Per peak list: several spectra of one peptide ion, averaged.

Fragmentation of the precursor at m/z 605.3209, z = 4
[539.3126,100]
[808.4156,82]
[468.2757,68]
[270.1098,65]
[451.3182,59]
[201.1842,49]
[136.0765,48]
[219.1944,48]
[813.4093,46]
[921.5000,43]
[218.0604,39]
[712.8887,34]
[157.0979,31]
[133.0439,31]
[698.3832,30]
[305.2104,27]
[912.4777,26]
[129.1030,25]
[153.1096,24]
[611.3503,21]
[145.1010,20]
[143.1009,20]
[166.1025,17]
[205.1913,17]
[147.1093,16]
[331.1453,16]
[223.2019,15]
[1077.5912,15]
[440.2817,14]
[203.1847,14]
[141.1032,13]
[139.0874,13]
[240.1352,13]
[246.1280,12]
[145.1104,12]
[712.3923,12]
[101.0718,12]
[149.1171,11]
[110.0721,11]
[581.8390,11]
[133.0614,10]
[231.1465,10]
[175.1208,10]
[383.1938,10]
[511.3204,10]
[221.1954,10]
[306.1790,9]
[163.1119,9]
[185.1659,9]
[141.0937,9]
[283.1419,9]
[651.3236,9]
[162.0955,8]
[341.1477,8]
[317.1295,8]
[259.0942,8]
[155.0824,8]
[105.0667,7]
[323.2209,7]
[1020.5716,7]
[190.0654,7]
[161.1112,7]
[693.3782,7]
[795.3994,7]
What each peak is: 451.3182 -> y1, 611.3503 -> y2, 306.1790 -> y2 2+, 698.3832 -> y3, 813.4093 -> y4, 912.4777 -> y5, 468.2757 -> b1, 539.3126 -> b2, 808.4156 -> b5, 921.5000 -> b6, 1020.5716 -> b7, 1077.5912 -> b8, 795.3994 -> y4-H2O, 440.2817 -> a1, 511.3204 -> a2, 129.1030 -> int. VG-CO, 155.0824 -> int. PG, 157.0979 -> int. VG, 190.0654 -> int. GC[+57.0215]-CO, 218.0604 -> int. GC[+57.0215], 270.1098 -> int. PGD, 317.1295 -> int. VGC[+57.0215], 331.1453 -> int. GC[+57.0215]I, 341.1477 -> int. APGD, 383.1938 -> int. PGDL, 133.0439 -> immonium C(cam), 136.0765 -> immonium Y, 305.2104 -> cleaved tag
Assignment: [+304.2054]-YAPGDLVGVGC[+57.0215]IVDSC[+57.0215]K[+304.2054] (0.99)
Theoretical neutral mass: 2417.2544 Da | Explained intensity: 62% | Protein: Aldehyde reductase YahK (yahK, P75691)

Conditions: Sample: Escherichia coli. Which fragmentation method? HCD.